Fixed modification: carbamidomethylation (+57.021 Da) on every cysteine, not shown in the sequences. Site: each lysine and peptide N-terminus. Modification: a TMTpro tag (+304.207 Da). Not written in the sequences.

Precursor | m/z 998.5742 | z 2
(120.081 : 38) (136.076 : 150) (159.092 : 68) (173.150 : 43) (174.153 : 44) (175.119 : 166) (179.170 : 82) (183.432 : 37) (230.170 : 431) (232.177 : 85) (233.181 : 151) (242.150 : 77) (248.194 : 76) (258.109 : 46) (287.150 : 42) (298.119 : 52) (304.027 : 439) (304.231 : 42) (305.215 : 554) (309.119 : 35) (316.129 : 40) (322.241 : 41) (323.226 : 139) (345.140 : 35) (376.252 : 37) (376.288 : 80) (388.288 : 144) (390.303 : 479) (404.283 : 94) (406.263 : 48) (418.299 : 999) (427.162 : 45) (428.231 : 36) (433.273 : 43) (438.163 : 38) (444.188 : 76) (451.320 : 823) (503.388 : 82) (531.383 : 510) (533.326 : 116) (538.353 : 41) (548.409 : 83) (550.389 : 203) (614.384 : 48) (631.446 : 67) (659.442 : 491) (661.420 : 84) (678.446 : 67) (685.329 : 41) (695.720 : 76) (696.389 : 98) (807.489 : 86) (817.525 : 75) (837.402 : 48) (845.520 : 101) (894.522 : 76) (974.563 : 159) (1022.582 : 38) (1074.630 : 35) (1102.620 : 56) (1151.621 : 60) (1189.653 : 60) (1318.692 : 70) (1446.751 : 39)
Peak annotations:
ion	m/z
y1	451.320
y2	550.389
y3	678.446
y4	807.489
y5	894.522
y6	1022.582
y7	1151.621
b1	418.299
b2	531.383
b3	659.442
b4	845.520
b5	974.563
b6	1102.620
b7	1189.653
b8	1318.692
b9	1446.751
y3-NH3	661.420
a1	390.303
a2	503.388
a3	631.446
a4	817.525
a6	1074.630
internal LQ	242.150
internal EQ	258.109
internal WE-H2O	298.119
internal WE	316.129
internal EQS	345.140
internal LQW	428.231
internal QWE	444.188
imm. W	159.092
intact tag	305.215
Matches:
- LLQWEQSEQVK (prob. 99%)
Chemical formula: C78[13C]14H148N18[15N]4O26
Calculated mass: 1995.1286 Da
Cleavages seen: 10 of 10
Organism: Rattus norvegicus

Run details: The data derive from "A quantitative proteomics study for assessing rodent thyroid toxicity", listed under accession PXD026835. Organism(s): Rattus norvegicus. The peptides result from digestion with trypsin. Tandem mass spectra were obtained on Q Exactive HF by means of HCD fragmentation.